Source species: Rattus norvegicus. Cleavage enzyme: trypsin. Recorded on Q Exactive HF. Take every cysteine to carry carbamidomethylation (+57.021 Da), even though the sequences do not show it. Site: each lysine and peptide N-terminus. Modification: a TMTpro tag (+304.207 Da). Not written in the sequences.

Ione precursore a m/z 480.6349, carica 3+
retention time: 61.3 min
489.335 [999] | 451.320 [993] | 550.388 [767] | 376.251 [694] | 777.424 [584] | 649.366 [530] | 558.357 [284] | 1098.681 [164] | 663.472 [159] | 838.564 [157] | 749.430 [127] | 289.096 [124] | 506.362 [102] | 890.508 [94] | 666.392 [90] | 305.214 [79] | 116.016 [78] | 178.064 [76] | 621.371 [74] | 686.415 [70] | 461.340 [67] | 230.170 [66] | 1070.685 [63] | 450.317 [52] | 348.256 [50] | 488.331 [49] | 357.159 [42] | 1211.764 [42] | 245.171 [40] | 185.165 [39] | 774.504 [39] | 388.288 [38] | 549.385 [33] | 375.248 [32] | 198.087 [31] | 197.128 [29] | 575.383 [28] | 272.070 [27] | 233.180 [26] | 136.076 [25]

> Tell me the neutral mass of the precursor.
Neutral mass = 3 × (m/z − 1.00728) = 1438.883 Da.

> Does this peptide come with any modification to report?
No, none.

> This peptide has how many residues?
Number of residues: 7.

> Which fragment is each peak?
y1 = 451.320, y2 = 550.388, y3 = 663.472, b1 = 376.251, b2 = 489.335, b3 = 649.366, b4 = 777.424, b5 = 890.508, y4-NH3 = 774.504, a1 = 348.256, a2 = 461.340, a3 = 621.371, a4 = 749.430, internal CQ = 289.096, whole tag = 305.214

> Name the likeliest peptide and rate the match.
AICQLVK (very high)

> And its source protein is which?
WD repeat-containing protein 37 (Wdr37, A0ABK0LE87), residues 144 to 150.